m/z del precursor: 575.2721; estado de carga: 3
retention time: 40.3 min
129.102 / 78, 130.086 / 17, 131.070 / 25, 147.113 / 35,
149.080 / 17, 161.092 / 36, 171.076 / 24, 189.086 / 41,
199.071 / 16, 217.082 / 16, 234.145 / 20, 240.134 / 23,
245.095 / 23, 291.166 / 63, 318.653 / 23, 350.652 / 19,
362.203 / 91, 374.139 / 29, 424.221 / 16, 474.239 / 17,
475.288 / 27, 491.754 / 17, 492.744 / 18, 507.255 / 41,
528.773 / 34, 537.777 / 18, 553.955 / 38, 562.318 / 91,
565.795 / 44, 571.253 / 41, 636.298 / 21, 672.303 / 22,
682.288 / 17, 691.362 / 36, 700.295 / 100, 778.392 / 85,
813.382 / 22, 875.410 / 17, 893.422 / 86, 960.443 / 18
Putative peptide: ESKPM[Oxidation]EIDSESLAGSK (confidence 99%)
Mods: oxidation on M5 | Mass error: -2.2 ppm | Explained intensity: 68% | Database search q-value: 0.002 | Source protein: SAP domain-containing protein (AXG93_4363s1020, A0A176W2N2) | Species: Marchantia polymorpha | Residues whose order the peaks leave open: E1-S2, K3-I7
Ion assignments:
129.102 y1-H2O
130.086 y1-NH3
147.113 y1
189.086 a2
199.071 b2-H2O
217.082 b2
234.145 y2
245.095 internal PM[Oxidation]
291.166 y3
350.652 b6-H2O++
362.203 y4
374.139 internal PM[Oxidation]E
424.221 b4-H2O
475.288 y5
562.318 y6
571.253 b5-H2O
691.362 y7
700.295 b6-H2O
778.392 y8
813.382 b7-H2O
875.410 y9-H2O
893.422 y9

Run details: The biological material was derived from Marchantia polymorpha. Protease used: trypsin. Tandem mass spectra were obtained on Orbitrap Exploris 480 by means of HCD fragmentation.